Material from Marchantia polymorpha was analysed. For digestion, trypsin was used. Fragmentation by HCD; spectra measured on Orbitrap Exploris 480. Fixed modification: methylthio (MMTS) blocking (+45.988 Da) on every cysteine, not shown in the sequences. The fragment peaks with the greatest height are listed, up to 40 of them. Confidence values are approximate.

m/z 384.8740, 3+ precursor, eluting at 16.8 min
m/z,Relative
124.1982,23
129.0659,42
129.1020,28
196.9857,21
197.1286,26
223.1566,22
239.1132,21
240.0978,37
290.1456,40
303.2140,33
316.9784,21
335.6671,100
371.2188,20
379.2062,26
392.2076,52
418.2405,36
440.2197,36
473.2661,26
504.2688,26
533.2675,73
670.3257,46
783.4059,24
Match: QQLLHDDRK, 99%
Modified residues: none | Theoretical neutral mass: 1151.6047 Da | Matched intensity: 61% | Cleavages seen: 5 of 8 | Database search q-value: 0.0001 | Source protein: Uncharacterized protein (AXG93_2931s1150, A0A176VWU3) | Protein positions: 85-93 | Species: Marchantia polymorpha | Neutral mass: 1151.600 Da | Order not shown by the fragments: Q1-L3, R8-K9
What each peak is: 303.2140 y2 | 418.2405 y3 | 533.2675 y4 | 670.3257 y5 | 335.6671 y5 2+ | 783.4059 y6 | 392.2076 y6 2+ | 129.1020 y1-H2O | 504.2688 y8-NH3 2+ | 239.1132 b2-H2O | 240.0978 b2-NH3